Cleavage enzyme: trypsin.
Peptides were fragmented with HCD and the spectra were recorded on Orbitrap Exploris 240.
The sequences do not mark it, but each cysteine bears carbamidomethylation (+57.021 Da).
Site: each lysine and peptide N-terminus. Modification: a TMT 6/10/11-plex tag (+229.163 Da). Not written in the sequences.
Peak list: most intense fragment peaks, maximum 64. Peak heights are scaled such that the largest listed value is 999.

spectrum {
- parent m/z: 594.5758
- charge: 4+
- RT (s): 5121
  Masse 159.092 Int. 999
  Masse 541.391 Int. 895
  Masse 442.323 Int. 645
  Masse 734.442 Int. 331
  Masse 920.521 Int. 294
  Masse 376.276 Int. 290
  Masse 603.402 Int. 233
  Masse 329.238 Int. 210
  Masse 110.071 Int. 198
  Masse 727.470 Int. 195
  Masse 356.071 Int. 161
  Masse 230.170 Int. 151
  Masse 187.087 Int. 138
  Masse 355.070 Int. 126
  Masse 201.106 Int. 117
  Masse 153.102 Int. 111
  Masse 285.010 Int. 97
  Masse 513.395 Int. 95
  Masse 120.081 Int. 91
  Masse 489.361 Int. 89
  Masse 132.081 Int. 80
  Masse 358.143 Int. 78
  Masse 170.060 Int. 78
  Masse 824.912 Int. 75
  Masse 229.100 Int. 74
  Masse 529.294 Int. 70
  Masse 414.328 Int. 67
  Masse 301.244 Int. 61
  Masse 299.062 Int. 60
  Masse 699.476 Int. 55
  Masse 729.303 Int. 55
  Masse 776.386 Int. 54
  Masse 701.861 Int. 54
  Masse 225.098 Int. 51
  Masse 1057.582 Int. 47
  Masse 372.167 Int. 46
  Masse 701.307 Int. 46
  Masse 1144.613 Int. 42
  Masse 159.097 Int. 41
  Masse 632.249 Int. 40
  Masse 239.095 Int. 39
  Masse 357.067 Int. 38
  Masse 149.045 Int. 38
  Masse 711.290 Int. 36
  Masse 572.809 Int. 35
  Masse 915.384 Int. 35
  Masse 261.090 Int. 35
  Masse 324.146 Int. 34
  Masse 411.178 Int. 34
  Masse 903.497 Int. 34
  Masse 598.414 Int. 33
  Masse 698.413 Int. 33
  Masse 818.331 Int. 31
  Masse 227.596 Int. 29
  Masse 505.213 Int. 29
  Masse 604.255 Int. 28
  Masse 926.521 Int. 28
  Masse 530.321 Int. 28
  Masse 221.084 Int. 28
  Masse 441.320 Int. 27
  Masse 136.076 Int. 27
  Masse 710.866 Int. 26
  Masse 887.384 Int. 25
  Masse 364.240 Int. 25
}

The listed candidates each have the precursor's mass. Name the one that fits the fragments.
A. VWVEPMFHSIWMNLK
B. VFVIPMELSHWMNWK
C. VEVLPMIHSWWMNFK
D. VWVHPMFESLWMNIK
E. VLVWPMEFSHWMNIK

Select E (VLVWPMEFSHWMNIK). Matched b and y fragment ions: 6 for A, 2 for B, 2 for C, 6 for D and 16 for E.

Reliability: 99%
Assignments:
immonium H	110.071
immonium F	120.081
immonium W	159.092
internal PM-CO	201.106
internal SH	225.098
internal PM	229.100
tag ion	230.170
internal ME	261.090
a1	301.244
internal HW	324.146
b1	329.238
internal PME	358.143
internal FSH	372.167
y1	376.276
internal SHW	411.178
a2	414.328
b2	442.323
y2	489.361
internal PMEF	505.213
a3	513.395
y6++	529.294
b3	541.391
y7++	572.809
y3	603.402
a4	699.476
y9-H2O++	701.861
y9++	710.866
b4	727.470
internal PMEFSH	729.303
y4	734.442
y10++	776.386
y11++	824.912
y5-NH3	903.497
y5	920.521
y6	1057.582
y7	1144.613